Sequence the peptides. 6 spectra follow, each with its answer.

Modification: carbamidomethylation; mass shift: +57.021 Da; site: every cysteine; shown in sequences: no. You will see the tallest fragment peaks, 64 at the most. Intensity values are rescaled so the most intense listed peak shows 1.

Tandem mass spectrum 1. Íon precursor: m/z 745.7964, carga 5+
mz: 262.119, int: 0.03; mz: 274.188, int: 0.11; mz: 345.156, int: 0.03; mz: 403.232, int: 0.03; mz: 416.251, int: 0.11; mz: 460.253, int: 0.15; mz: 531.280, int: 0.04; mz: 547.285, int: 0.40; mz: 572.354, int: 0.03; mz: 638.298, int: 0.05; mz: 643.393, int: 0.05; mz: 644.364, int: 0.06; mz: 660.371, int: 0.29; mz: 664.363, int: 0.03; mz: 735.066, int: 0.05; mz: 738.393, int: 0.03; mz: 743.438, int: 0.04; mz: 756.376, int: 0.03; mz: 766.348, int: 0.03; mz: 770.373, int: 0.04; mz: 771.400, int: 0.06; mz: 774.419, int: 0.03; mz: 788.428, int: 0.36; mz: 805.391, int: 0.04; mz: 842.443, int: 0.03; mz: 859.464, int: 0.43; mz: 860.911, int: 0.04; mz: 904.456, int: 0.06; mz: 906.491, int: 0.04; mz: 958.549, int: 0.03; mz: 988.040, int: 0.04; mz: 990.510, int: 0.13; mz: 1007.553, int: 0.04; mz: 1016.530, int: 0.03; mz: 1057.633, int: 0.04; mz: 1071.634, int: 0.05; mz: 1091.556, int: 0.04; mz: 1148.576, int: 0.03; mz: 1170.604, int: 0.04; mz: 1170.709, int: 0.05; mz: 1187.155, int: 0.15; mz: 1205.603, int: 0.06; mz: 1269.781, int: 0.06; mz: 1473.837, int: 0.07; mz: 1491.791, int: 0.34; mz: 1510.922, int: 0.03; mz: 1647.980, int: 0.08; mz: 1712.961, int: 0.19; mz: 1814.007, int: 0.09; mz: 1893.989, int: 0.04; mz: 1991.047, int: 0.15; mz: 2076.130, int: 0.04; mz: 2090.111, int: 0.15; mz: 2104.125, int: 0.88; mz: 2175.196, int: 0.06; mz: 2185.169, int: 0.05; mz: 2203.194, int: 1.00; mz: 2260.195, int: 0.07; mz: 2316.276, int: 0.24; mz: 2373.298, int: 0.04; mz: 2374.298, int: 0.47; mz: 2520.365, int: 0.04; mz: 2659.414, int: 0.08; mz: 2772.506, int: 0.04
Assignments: y2 = 274.188; y3 = 403.232; y4 = 460.253; y5 = 547.285; y6 = 660.371; y7 = 788.428; y8 = 859.464; y9 = 990.510; y10 = 1091.556; y11 = 1148.576; y12 = 1205.603; b11 = 1071.634; b12 = 1170.709; b13 = 1269.781; b16 = 1510.922; b17 = 1647.980; b20++ = 988.040; b21 = 2104.125; b22 = 2203.194; b22+++ = 735.066; b23 = 2316.276; b24 = 2373.298; b24++ = 1187.155; b25 = 2520.365; y7-NH3 = 771.400; y8-NH3 = 842.443; b22-H2O = 2185.169; a21 = 2076.130; a22 = 2175.196; int(GFG) = 262.119
Putative peptide: LPAVRPPSGPVVVVAAHPDDEVLGFGGTMAQLSGEVR
Reliability: firm, 99%

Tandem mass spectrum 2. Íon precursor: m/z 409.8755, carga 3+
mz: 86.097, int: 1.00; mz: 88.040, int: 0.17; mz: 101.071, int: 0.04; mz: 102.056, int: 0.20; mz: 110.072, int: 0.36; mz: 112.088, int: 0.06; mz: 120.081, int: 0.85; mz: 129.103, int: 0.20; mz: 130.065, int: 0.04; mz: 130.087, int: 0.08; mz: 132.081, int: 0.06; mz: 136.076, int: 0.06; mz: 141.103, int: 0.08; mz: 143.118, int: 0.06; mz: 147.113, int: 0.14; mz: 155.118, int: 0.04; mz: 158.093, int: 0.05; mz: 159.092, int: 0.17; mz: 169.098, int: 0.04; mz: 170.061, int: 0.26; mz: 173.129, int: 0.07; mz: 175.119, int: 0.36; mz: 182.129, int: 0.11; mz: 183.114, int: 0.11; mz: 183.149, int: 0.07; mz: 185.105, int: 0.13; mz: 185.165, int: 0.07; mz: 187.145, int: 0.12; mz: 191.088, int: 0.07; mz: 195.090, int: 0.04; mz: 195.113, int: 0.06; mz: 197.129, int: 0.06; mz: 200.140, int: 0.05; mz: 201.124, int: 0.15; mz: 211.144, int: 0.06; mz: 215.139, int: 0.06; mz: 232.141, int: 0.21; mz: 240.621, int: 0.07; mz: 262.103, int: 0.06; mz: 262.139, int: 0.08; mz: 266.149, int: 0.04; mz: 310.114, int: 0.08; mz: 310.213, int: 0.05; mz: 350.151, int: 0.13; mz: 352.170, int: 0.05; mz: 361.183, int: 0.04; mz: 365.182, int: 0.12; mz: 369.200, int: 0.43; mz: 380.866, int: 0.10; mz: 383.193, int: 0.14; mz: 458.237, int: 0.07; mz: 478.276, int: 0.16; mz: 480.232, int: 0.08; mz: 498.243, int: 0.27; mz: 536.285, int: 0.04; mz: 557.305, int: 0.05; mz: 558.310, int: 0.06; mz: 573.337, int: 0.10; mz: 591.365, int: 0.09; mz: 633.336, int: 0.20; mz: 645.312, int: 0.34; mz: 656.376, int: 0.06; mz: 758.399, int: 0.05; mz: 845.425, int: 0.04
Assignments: y1 = 175.119; y3 = 369.200; y3++ = 185.105; y4 = 498.243; b2 = 211.144; y1-NH3 = 158.093; y3-NH3 = 352.170; y4-H2O = 480.232; y4-H2O++ = 240.621; a2 = 183.149; Imm-L/I = 86.097; Imm-D = 88.040; Imm-E = 102.056; Imm-H = 110.072; Imm-R-NH3 = 112.088; Imm-Y = 136.076
Putative peptide: IPADGLYEGHR
Reliability: good, 90%

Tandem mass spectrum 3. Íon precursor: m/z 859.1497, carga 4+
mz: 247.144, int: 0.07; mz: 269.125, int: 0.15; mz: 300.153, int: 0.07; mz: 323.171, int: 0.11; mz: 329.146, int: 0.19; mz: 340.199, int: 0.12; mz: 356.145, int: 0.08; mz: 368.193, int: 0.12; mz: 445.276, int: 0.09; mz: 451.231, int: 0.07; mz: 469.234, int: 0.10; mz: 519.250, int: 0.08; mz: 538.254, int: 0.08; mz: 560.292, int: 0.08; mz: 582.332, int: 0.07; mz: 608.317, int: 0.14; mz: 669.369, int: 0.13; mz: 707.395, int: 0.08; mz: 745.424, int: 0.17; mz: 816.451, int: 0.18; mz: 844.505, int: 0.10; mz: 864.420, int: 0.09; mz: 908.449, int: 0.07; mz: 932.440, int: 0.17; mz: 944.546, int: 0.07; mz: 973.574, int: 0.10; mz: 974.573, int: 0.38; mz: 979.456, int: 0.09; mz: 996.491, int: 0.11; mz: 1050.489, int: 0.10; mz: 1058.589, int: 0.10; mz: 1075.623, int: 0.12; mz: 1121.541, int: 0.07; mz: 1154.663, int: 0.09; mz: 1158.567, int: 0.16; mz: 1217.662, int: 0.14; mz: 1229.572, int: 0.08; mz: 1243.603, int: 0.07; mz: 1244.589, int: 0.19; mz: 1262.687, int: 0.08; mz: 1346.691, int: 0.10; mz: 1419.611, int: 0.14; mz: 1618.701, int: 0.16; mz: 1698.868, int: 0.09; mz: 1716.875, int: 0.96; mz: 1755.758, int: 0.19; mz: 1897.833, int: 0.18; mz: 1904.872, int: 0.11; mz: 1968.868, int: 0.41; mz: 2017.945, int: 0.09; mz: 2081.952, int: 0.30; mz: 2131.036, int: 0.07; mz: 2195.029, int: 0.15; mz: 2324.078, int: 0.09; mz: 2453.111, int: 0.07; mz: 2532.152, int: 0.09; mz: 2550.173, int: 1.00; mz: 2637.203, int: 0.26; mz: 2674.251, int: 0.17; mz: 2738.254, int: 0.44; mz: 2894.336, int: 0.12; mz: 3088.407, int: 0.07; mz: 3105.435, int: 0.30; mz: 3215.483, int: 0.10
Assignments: y5 = 445.276; y6 = 582.332; y7 = 669.369; y11 = 1121.541; y15 = 1618.701; y16 = 1755.758; y18 = 1897.833; y19 = 1968.868; y20 = 2081.952; y21 = 2195.029; y22 = 2324.078; y23 = 2453.111; y24 = 2550.173; y25 = 2637.203; y26 = 2738.254; y28 = 2894.336; y30 = 3105.435; b3 = 329.146; b18++ = 908.449; y19-CH4SO = 1904.872; y20-CH4SO = 2017.945; y21-CH4SO = 2131.036; y24-H2O = 2532.152; y26-CH4SO = 2674.251; y30-NH3 = 3088.407; y31-H2O = 3215.483; int(PNG) = 269.125; int(PEE) = 356.145; int(PNGV) = 368.193
Putative peptide: AEQPNGVTSPEELIAAAHSSCYSM[+15.9949]AFSHGLAGK
Reliability: firm, 99%

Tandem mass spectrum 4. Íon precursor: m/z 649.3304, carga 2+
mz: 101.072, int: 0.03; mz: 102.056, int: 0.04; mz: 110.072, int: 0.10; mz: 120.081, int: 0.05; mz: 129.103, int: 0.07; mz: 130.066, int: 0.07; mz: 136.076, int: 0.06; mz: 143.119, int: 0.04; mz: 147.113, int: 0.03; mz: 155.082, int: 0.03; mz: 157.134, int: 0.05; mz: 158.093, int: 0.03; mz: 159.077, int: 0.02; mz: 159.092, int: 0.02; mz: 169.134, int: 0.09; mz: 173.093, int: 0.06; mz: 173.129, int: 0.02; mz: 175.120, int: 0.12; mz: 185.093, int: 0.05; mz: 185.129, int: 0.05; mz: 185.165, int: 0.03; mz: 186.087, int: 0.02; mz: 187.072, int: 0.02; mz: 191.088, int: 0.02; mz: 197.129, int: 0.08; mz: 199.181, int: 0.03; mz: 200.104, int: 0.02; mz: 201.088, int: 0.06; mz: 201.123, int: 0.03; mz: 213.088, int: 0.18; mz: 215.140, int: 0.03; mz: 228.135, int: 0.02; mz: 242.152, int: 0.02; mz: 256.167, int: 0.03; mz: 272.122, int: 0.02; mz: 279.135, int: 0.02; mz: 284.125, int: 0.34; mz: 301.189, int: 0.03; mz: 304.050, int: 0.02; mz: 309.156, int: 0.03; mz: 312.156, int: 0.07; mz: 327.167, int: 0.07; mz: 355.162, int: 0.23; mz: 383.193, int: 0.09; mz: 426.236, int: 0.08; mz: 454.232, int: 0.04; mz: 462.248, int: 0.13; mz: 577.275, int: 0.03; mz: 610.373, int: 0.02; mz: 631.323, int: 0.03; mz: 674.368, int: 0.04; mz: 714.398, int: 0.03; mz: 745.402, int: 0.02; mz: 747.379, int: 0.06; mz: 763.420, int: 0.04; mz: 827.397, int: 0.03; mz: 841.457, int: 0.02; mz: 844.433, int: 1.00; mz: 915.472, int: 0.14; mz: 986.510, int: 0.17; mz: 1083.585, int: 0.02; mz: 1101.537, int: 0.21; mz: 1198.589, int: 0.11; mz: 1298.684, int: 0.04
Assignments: y1 = 175.120; y3 = 462.248; y4 = 577.275; y6 = 747.379; y7 = 844.433; y8 = 915.472; y9 = 986.510; y10 = 1101.537; y11 = 1198.589; b2 = 197.129; b3 = 312.156; b4 = 383.193; b5 = 454.232; y1-NH3 = 158.093; a2 = 169.134; a5 = 426.236; int(PG) = 155.082; int(DA-CO) = 159.077; int(PD-CO) = 185.093; int(DA) = 187.072; int(PD) = 213.088; int(PDA) = 284.125; int(PDAA) = 355.162; Imm-W = 159.092
Putative peptide: VPDAAPGIDWTR
Reliability: firm, 99%

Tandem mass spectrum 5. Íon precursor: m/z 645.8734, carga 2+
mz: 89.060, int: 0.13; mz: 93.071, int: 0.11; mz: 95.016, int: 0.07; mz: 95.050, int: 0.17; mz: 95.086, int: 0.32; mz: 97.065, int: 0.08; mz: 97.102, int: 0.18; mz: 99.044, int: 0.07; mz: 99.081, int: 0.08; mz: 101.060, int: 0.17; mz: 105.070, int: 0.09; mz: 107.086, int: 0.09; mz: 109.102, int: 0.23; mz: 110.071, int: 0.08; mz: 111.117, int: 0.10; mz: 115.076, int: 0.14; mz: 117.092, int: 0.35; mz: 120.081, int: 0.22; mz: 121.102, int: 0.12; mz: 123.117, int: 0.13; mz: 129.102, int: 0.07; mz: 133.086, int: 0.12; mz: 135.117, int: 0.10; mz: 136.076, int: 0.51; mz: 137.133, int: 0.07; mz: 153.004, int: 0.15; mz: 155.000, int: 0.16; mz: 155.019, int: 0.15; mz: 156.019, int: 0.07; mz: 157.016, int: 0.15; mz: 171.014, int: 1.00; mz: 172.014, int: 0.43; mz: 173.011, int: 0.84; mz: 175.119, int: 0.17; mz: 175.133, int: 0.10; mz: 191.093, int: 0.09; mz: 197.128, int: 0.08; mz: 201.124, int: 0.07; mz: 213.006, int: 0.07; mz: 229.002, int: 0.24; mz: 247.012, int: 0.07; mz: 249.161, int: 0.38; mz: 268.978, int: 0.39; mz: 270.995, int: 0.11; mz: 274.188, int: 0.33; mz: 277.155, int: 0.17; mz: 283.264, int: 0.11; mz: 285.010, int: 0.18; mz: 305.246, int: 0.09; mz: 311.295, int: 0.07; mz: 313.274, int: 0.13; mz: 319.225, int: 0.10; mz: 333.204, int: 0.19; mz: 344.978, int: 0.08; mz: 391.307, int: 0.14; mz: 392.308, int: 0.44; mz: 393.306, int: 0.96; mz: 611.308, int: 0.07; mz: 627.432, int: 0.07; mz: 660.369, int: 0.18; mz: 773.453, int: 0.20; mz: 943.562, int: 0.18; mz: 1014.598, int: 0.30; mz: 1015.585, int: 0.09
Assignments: y1 = 175.119; y2 = 274.188; y6 = 660.369; y7 = 773.453; y9 = 943.562; y10 = 1014.598; b2 = 277.155; a2 = 249.161; Imm-Y = 136.076
Putative peptide: YLAGLISALDVR
Reliability: firm, 99%

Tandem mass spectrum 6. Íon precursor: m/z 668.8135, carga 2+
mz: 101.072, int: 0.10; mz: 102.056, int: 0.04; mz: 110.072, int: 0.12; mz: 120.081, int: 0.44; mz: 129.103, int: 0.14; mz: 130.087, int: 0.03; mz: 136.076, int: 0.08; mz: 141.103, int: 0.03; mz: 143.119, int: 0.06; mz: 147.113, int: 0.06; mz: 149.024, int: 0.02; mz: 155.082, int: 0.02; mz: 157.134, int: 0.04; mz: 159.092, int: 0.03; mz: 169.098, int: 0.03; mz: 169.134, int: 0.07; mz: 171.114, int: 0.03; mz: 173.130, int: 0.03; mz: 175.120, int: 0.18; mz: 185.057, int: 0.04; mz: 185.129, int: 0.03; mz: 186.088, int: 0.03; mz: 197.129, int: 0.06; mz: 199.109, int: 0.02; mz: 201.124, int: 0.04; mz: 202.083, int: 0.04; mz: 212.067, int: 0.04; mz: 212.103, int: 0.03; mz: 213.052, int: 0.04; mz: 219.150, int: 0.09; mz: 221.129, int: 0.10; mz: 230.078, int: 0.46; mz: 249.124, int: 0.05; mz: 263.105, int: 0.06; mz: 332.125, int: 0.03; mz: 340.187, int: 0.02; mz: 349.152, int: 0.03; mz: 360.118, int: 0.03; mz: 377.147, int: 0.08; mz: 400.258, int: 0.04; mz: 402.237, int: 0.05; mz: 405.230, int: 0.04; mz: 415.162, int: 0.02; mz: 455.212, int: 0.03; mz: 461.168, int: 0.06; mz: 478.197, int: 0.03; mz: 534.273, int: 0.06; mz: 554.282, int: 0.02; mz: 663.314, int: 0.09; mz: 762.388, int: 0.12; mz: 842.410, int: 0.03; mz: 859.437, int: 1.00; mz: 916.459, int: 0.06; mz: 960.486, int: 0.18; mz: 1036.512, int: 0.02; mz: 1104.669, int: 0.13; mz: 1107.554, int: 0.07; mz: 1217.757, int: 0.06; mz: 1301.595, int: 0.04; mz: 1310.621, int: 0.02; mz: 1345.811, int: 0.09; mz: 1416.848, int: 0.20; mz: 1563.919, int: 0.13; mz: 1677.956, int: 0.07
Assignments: y1 = 175.120; y3 = 405.230; y4 = 534.273; y5 = 663.314; y6 = 762.388; y7 = 859.437; y8 = 960.486; y9 = 1107.554; y9++ = 554.282; b2 = 230.078; b3 = 377.147; b4 = 478.197; y7-NH3 = 842.410; b2-H2O = 212.067; b2-NH3 = 213.052; b3-NH3 = 360.118; b4-NH3 = 461.168; a2 = 202.083; a3 = 349.152; int(PV-CO) = 169.134; int(TP-CO) = 171.114; int(PV) = 197.129; int(TP) = 199.109; int(FT-CO) = 221.129; int(FT) = 249.124; int(PVEE) = 455.212; Imm-E = 102.056; Imm-F = 120.081
Putative peptide: DNFTPVEEVMR
Reliability: firm, 99%

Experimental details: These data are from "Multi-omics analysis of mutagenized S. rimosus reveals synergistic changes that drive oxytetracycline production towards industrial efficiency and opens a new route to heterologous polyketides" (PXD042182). Sample species: Streptomyces rimosus subsp. rimosus. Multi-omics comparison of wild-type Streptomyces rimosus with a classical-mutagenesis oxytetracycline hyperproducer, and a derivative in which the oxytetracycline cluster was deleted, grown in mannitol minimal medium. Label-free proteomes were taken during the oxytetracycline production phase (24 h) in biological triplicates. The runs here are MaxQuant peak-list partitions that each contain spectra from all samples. For digestion, trypsin was used. The instrument used was Q Exactive HF. Fragment m/z values are singly charged equivalents where a charge could be assigned, and as recorded otherwise.